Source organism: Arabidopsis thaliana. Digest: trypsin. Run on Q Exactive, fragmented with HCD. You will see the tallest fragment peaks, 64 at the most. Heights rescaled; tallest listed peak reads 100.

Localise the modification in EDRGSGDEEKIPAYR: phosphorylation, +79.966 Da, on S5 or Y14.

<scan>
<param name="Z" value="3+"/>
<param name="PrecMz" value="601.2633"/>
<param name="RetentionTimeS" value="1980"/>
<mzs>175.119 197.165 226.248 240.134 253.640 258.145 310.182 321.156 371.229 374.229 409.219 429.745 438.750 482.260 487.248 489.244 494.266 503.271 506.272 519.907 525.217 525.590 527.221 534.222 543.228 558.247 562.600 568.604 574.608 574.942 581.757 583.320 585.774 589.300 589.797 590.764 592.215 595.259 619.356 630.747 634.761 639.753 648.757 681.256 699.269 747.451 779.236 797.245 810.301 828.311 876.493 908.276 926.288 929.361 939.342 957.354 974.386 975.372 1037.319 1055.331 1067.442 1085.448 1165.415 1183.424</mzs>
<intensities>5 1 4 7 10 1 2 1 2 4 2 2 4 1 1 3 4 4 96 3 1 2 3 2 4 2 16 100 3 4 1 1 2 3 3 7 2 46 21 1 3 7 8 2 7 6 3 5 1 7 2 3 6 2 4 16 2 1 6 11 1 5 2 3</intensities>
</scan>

EDRGS[+79.9663]GDEEKIPAYR, with S5 as the site. On the basis of y4 at 506.272, y5 at 619.356 and b9 at 1055.331, the site that fits is S5, not Y14.

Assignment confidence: very strong
Peaks accounted for: y1 175.12 | y3 409.22 | y4 506.27 | y4^2+ 253.64 | y5 619.36 | y5^2+ 310.18 | y6 747.45 | y6^2+ 374.23 | y7 876.49 | y7^2+ 438.75 | y8^2+ 503.27 | y10^2+ 589.30 | y13^3+ 519.91 | y14^3+ 558.25 | b7 797.25 | b8 926.29 | b9 1055.33 | b10 1183.42 | b10^2+ 592.22 | b11^2+ 648.76 | y2-NH3 321.16 | y4-NH3 489.24 | y7-H2O^2+ 429.75 | y8-H2O^2+ 494.27 | b5-H3PO4 527.22 | b7-H3PO4 699.27 | b7-H2O 779.24 | b8-H3PO4 828.31 | b8-H2O 908.28 | b9-H3PO4 957.35 | b9-H2O 1037.32 | b10-H3PO4 1085.45 | b10-H2O 1165.42 | b10-H3PO4^2+ 543.23 | b11-H2O^2+ 639.75 | prec-H3PO4^3+ 568.60 | prec-H2O^3+ 595.26 | internal EK-H2O 240.13 | internal EK 258.15 | internal EKI 371.23 | y10^2+ isotope 589.80